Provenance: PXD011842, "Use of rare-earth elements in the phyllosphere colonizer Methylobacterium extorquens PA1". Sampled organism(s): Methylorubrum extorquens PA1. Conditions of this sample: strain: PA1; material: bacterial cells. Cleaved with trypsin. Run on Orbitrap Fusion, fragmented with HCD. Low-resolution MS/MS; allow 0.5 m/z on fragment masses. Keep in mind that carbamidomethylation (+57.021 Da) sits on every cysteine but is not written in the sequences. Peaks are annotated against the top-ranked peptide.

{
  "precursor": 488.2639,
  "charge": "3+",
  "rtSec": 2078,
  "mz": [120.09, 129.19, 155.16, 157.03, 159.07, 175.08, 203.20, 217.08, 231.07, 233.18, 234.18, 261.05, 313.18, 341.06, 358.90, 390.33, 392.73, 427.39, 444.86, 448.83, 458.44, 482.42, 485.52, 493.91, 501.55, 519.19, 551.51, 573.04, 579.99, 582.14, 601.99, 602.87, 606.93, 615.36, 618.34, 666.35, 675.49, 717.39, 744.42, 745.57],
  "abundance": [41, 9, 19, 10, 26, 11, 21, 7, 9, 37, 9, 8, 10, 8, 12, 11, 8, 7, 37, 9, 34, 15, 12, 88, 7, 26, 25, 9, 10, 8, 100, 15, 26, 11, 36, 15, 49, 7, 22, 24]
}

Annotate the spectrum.
- y12^2, 601.99
- y10^2, 493.91
- y13^2, 675.49
- imm F, 120.09
- a2, 233.18
- y9^2, 458.44
- y11^2, 551.51
- p-18^3, 482.42
- y1, 175.08
- y5, 615.36
- y2-18, 313.18
- b2, 261.05

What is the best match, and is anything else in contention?
1) LFTDATGAAQGVRR: 0.99

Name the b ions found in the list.
b2.

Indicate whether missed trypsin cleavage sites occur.
After R13; 1 in total.